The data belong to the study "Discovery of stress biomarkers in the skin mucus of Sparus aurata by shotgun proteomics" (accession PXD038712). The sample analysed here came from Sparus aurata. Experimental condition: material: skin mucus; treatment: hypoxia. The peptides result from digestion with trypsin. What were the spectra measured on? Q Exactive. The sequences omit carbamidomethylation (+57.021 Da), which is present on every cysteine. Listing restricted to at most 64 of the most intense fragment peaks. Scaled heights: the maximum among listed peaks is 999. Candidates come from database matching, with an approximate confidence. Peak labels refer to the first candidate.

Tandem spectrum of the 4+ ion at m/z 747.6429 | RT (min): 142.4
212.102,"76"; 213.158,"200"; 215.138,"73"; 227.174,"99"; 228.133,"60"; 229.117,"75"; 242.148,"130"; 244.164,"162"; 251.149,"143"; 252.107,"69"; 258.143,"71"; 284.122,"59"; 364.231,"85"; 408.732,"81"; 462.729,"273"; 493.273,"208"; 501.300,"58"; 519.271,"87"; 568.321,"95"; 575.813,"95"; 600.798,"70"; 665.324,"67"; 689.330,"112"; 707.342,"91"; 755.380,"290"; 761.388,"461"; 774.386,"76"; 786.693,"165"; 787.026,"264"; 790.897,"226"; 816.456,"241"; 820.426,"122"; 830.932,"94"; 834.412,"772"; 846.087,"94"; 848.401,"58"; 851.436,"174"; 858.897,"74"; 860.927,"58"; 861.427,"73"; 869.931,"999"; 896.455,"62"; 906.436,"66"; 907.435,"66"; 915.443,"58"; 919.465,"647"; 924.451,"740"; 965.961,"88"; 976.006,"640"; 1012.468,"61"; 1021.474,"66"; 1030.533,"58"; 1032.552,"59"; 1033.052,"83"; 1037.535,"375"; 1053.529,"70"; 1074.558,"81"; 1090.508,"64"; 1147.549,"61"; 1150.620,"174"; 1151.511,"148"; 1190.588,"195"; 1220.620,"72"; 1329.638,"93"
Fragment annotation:
y15 2+ 869.931
y14 2+ 834.412
b8 924.451
y16 2+ 919.465
y17 2+ 976.006
b7 761.388
b9 1037.535
y12 2+ 755.380
b8 2+ 462.729
y13 2+ 790.897
b4 493.273
internal-LV 213.158
y10 1190.588
y7 851.436
b10 1150.620
b2 251.149
internal-IL 227.174
b10 2+ 575.813
y4 568.321
b9 2+ 519.271
b3 364.231
y18 2+ isotope 1033.052
internal-PN 212.102
y15-H2O 2+ isotope 861.427
internal-VAS 258.143
b8-H2O 906.436
b8-H2O isotope 907.435
a8 896.455
internal-EPG 284.122
y18 2+ 1032.552
y15-H2O 2+ 860.927
Peptide: LHLEPGNYILVASAYRPNQPGEFFVR
Match probability: 99%
Modified residues: none
Monoisotopic mass: 2986.5454 Da
Precursor error: -1.0 ppm
Backbone bonds with an ion: 14 of 25
Observed mass: 2986.542 Da
Residues the ladder does not order: L1-H2, P5-N7, Y15-R16, P17-Q19, P20-E22, F23-R26